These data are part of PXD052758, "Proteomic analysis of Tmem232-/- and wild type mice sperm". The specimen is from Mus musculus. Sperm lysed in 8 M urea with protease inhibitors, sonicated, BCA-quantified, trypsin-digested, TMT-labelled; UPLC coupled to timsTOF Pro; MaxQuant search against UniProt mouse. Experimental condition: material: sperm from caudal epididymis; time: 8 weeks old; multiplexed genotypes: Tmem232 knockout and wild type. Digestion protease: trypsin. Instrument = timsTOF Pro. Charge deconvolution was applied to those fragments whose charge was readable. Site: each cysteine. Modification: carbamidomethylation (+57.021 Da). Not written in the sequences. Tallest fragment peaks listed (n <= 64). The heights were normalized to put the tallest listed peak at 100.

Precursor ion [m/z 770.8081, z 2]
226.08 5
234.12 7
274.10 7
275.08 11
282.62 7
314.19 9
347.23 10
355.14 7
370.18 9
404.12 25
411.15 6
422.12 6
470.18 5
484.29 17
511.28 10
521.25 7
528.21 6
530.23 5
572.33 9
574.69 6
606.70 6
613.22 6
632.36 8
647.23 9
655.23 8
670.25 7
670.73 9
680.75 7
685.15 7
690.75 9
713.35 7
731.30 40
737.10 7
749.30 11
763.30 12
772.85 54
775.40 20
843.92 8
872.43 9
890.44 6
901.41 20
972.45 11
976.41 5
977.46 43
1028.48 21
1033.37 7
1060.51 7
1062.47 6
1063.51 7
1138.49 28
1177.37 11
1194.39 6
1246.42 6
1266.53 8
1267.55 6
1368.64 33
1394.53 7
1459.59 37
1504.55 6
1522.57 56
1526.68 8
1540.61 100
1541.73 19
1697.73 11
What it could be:
#1 CNECSDGSFHLSK (confidence 0.99)
Elemental formula: C61H93N19O24S2
Monoisotopic mass: 1539.6082 Da
Mass error: -4.3 ppm
Share of listed intensity explained: 30%
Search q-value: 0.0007
Precursor neutral mass: 1539.602 Da
Order not fixed by the main ion series: C1-N2, G7-F9, L11-K13
Fragment ions: 347.23 = y3, 484.29 = y4, 775.40 = y7, 890.44 = y8, 977.46 = y9, 1266.53 = y11, 275.08 = b2, 404.12 = b3, 1194.39 = b10, 872.43 = y8-H2O, 1177.37 = b10-NH3, 1540.61 = precursor